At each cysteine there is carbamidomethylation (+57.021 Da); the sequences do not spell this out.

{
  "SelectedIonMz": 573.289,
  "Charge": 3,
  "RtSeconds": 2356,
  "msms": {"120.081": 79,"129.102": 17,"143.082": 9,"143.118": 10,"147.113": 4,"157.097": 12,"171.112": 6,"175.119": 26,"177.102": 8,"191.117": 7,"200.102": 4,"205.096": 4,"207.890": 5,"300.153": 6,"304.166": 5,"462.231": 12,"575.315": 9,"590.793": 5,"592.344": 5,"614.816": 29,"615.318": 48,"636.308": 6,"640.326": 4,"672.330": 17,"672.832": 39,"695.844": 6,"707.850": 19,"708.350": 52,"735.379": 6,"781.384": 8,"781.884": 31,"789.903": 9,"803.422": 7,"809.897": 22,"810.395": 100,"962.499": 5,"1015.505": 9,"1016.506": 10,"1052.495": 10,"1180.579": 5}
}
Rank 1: VGFADGRPDEVLTADR (99%)
Mods: none; Monoisotopic mass: 1716.8431 Da; Intensity explained: 44%; Backbone bonds with an ion: 10 of 15; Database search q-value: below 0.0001; From protein: Mycothione reductase (RAM_10420, A0A9R0U7E3); Residues: 125-140; Taxon: Amycolatopsis mediterranei; Order taken from the database: G6-R7, P8-D9, E10-V11, T13-D15
Peak assignments: imm. F at 120.081; a(2) at 129.102; b(2) at 157.097; y(1) at 175.119; internal GF-CO at 177.102; internal GF at 205.096; b(3) at 304.166; y(4) at 462.231; y(5) at 575.315; y(11)++ at 614.816; y(12)++ at 672.330; y(13)++ at 707.850; y(14)++ at 781.384; y(7) at 803.422; y(15)++ at 809.897; y(9) at 1015.505; y(9) M+1 at 1016.506

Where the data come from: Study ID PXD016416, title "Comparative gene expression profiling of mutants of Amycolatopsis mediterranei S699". The sample was taken from Amycolatopsis mediterranei S699. The sample: material: cells. The peptides come from proteins digested with trypsin. Data were collected on Q Exactive.